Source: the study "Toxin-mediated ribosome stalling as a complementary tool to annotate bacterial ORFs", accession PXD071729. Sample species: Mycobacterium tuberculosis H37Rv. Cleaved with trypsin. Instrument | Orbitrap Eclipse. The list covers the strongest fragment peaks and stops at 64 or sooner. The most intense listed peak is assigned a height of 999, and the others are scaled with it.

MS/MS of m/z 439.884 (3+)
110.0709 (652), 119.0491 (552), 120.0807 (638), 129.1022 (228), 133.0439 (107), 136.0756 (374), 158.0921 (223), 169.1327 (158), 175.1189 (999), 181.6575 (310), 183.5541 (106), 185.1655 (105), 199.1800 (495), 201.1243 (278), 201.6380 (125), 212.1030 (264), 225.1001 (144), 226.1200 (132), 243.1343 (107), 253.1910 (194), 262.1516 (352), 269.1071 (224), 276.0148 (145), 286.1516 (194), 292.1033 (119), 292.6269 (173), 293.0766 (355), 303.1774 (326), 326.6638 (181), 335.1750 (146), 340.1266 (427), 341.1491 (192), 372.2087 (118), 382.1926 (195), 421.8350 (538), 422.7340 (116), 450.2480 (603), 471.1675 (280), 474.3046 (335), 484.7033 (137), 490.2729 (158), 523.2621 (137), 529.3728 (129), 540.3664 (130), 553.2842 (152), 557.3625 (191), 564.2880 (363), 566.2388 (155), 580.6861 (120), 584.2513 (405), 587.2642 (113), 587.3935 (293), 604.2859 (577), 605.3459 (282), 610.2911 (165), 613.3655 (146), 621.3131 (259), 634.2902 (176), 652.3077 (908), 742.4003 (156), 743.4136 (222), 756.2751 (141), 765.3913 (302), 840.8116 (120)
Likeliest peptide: LMHSDLGNFQR
Certainty: confident
PTMs: none; Elemental formula: C56H88N18O17S; Calculated mass: 1316.6296 Da; Explained intensity: 38%; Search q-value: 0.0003; From protein: Uncharacterized protein Rv2000 (Rv2000, P9WLN7); Measured neutral mass: 1316.630 Da; Residues whose order the peaks leave open: L1-H3, S4-D5
Assigned peaks:
110.0709 652 imm. H
119.0491 552 unassigned
120.0807 638 imm. F
129.1022 228 unassigned
133.0439 107 unassigned
136.0756 374 unassigned
158.0921 223 y1-NH3
169.1327 158 unassigned
175.1189 999 y1
181.6575 310 unassigned
183.5541 106 unassigned
185.1655 105 unassigned
199.1800 495 unassigned
201.1243 278 unassigned
201.6380 125 unassigned
212.1030 264 unassigned
225.1001 144 unassigned
226.1200 132 unassigned
243.1343 107 unassigned
253.1910 194 unassigned
262.1516 352 unassigned
269.1071 224 unassigned
276.0148 145 unassigned
286.1516 194 y2-NH3
292.1033 119 unassigned
292.6269 173 b5 2+
293.0766 355 unassigned
303.1774 326 y2
326.6638 181 unassigned
335.1750 146 unassigned
340.1266 427 internal HSD
341.1491 192 unassigned
372.2087 118 unassigned
382.1926 195 b3
421.8350 538 unassigned
422.7340 116 unassigned
450.2480 603 y3
471.1675 280 internal MHSD
474.3046 335 unassigned
484.7033 137 unassigned
490.2729 158 unassigned
523.2621 137 unassigned
529.3728 129 unassigned
540.3664 130 unassigned
553.2842 152 unassigned
557.3625 191 unassigned
564.2880 363 y4
566.2388 155 b5-H2O
580.6861 120 unassigned
584.2513 405 b5
587.2642 113 unassigned
587.3935 293 unassigned
604.2859 577 y5-NH3
605.3459 282 unassigned
610.2911 165 unassigned
613.3655 146 unassigned
621.3131 259 y5
634.2902 176 unassigned
652.3077 908 unassigned
742.4003 156 unassigned
743.4136 222 unassigned
756.2751 141 unassigned
765.3913 302 unassigned
840.8116 120 unassigned